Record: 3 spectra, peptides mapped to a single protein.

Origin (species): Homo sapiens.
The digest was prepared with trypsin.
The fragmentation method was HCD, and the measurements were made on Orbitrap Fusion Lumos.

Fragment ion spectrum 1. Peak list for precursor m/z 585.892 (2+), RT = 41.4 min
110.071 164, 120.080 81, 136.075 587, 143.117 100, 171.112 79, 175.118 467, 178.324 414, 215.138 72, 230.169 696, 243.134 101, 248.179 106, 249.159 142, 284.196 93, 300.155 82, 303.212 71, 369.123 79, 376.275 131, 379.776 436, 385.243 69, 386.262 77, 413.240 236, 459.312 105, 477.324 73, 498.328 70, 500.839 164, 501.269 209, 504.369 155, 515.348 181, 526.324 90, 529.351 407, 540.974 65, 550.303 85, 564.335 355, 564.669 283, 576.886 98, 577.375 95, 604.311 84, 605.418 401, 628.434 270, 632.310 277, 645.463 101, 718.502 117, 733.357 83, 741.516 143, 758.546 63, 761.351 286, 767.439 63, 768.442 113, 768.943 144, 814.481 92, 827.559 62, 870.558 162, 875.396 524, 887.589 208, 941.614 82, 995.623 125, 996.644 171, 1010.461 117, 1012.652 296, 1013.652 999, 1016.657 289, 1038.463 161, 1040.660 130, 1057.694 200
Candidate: IGIEIIK[TMT6plex]R
Conf.: 99%
Ion assignments: 175.118 (y_1), 645.463 (y_3), 758.546 (y_4), 379.776 (y_4 2+), 887.589 (y_5), 500.839 (y_6 2+), 1057.694 (y_7), 529.351 (y_7 2+), 171.112 (b_2), 284.196 (b_3), 413.240 (b_4), 526.324 (b_5), 515.348 (y_2-NH3), 628.434 (y_3-NH3), 741.516 (y_4-NH3), 870.558 (y_5-NH3), 1040.660 (y_7-NH3), 143.117 (a_2), 385.243 (a_4), 498.328 (a_5), 576.886 (prec-H2O 2+), 577.375 (prec-NH3 2+), 300.155 (internal GIE), 230.169 (intact tag)

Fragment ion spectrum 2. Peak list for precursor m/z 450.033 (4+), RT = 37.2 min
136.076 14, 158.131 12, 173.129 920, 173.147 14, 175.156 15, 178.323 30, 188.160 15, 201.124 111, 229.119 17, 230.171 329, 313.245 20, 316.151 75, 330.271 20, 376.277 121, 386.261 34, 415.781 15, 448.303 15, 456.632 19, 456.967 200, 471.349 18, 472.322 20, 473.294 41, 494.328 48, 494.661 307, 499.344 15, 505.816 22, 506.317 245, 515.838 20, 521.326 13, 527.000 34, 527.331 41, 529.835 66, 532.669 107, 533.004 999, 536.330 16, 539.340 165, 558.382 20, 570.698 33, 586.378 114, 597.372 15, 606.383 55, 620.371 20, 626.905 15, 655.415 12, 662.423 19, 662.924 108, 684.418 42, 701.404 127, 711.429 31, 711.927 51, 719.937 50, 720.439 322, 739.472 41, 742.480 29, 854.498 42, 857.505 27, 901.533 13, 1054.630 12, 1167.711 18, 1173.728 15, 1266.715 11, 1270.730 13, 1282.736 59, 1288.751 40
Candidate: SIDLK[TMT6plex]DK[TMT6plex]YK[TMT6plex]
Conf.: 99%
Ion assignments: 376.277 (y_1), 539.340 (y_2), 506.317 (y_4 2+), 456.967 (y_5 3+), 494.661 (y_6 3+), 533.004 (y_7 3+), 570.698 (y_8 3+), 201.124 (b_2), 316.151 (b_3), 711.429 (b_8 2+), 521.326 (y_2-H2O), 173.129 (a_2), 229.119 (internal ID), 471.349 (internal LK[TMT6plex]), 473.294 (internal K[TMT6plex]D), 586.378 (internal DLK[TMT6plex]), 701.404 (internal DLK[TMT6plex]D), 136.076 (immonium Y), 230.171 (intact tag), 711.927 (b_8 2+ isotope)

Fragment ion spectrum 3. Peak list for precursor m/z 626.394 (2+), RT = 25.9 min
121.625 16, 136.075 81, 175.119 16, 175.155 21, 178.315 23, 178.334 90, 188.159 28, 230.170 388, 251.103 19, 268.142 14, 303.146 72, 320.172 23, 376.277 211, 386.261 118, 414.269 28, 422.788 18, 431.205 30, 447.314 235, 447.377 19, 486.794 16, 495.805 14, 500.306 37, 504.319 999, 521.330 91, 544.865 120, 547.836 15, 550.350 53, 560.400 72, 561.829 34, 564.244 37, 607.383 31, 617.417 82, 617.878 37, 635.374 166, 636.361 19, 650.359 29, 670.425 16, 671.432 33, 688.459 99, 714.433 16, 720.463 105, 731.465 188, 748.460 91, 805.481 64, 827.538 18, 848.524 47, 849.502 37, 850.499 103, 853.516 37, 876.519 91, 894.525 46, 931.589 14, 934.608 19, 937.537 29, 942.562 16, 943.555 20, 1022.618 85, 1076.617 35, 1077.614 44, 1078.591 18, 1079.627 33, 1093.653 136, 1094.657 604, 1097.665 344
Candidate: YK[TMT6plex]NIGAK[TMT6plex]
Conf.: 99%
Ion assignments: 376.277 (y_1), 447.314 (y_2), 617.417 (y_4), 731.465 (y_5), 544.865 (y_6 2+), 521.330 (b_2), 635.374 (b_3), 748.460 (b_4), 805.481 (b_5), 876.519 (b_6), 714.433 (y_5-NH3), 607.383 (a_3), 720.463 (a_4), 848.524 (a_6), 617.878 (prec-NH3 2+), 136.075 (immonium Y), 230.170 (intact tag)

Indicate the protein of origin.
60 kDa heat shock protein, mitochondrial (HSPD1, P10809).

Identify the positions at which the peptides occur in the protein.
SIDLKDKYK (83-91), YKNIGAK (90-96), IGIEIIKR (463-470).

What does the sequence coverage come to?
Covered residues: 22/573 (4%).